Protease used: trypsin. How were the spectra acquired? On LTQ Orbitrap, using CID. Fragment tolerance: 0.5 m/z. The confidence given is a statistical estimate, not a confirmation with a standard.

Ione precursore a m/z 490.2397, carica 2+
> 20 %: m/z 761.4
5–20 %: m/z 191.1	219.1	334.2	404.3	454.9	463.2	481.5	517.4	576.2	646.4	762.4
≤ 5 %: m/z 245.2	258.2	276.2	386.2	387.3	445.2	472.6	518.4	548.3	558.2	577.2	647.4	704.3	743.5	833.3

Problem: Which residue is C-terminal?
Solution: Lysine, i.e. K.

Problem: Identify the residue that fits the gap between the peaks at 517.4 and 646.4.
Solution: The peaks are 129.0 apart, matching glutamate (E) with residue mass 129.0.

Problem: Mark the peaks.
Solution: y2 +EK = 276.2, y3 +Q = 404.3, y4 +I = 517.4, y5 +E = 646.4, y6 +D = 761.4, y7^2 +F = 454.9, b2 +AF = 219.1, b3 +D = 334.2, b4 +E = 463.2, b5 +I = 576.2, b6 +Q = 704.3, b7 +E = 833.3, y2-H2O = 258.2, b4-H2O = 445.2, b5-H2O = 558.2, a2 = 191.1, precursor-H2O^2 = 481.5, y4 iso1 = 518.4, b5 iso1 = 577.2, y5 iso1 = 647.4, y6 iso1 = 762.4

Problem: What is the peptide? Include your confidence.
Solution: AFDEIQEK (near certain)

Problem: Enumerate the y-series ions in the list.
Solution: y2, y3, y4, y5, y6 and y7.

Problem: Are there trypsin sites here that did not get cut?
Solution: Missed cleavages: none.

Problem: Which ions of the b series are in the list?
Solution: b2, b3, b4, b5, b6 and b7.